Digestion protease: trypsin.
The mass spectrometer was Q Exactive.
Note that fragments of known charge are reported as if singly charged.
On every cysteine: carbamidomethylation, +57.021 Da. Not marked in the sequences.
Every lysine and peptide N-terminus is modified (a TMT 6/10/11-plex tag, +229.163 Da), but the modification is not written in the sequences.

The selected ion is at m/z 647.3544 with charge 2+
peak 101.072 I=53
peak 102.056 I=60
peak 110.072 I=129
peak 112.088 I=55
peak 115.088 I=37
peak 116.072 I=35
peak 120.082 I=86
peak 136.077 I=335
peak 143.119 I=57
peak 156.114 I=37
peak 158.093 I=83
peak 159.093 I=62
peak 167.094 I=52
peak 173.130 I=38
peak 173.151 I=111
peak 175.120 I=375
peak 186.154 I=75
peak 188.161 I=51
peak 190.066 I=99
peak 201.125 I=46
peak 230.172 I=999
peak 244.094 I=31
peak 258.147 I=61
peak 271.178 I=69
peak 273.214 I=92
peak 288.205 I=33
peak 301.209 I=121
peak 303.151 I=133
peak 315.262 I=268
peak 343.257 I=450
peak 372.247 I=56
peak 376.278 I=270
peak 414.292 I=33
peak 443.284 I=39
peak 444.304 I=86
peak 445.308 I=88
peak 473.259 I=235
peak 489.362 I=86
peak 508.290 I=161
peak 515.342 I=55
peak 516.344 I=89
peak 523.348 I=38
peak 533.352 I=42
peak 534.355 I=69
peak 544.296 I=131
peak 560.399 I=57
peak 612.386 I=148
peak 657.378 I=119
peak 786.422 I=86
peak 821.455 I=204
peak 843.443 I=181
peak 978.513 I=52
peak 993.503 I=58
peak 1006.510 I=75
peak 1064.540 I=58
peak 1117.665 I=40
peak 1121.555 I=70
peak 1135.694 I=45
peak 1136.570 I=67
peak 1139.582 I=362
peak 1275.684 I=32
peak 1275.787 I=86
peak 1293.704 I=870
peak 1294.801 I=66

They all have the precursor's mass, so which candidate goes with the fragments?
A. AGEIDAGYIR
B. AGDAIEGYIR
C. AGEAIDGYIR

B
Per candidate, the matched b and y ions number 8 for A, 12 for B and 8 for C.

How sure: 99%
Peaks accounted for: Imm-E 102.056, Imm-R-NH3 112.088, Imm-Y 136.077, y_1-NH3 158.093, y_1 175.120, cleaved tag 230.172, int GDA 244.094, y_2-NH3 271.178, a_1 273.214, y_2 288.205, b_1 301.209, b_3 473.259, y_4 508.290, b_4 544.296, b_5 657.378, b_6 786.422, y_7 821.455, b_7 843.443, a_8 978.513, y_9 993.503, b_8 1006.510, parent 1293.704